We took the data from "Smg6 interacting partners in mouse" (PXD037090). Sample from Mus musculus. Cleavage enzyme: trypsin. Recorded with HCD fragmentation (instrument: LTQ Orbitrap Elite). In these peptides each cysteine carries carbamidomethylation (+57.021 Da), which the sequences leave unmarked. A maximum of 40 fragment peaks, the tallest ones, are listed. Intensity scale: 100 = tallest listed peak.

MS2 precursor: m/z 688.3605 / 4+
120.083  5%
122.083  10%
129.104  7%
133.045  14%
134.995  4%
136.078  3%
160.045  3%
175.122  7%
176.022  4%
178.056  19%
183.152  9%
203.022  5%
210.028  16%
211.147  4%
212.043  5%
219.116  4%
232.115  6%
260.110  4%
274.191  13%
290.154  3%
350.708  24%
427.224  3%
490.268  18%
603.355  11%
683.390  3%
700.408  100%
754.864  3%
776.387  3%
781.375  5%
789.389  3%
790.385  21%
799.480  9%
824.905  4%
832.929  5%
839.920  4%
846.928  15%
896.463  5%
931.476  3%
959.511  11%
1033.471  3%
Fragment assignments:
Imm-F: 120.083
Imm-C(cam): 133.045
y1: 175.122
PL-28 internal: 183.152
PL internal: 211.147
AF internal: 219.116
VC-28 internal: 232.115
VC internal: 260.110
y2: 274.191
AFA internal: 290.154
y6^2+: 350.708
PLSE internal: 427.224
y4: 490.268
y5: 603.355
y6: 700.408
b13^2+: 754.864
b14-18^2+: 781.375
b14^2+: 790.385
y7: 799.480
b15^2+: 846.928
b16^2+: 896.463
y8: 959.511
b9: 1033.471
Candidate: IGTCQTKEDKEAFAIVCVPLSEVR
Est. probability: 0.90
Modified residues: only the fixed ones; Molecular formula: C118H196N32O39S2; Precursor error: +12.7 ppm; Share of listed intensity explained: 75%; Cleavages seen: 11 of 23; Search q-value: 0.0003; Protein: Inositol 1,4,5-trisphosphate-gated calcium channel ITPR2 (Itpr2, Q9Z329); Neutral mass: 2749.413 Da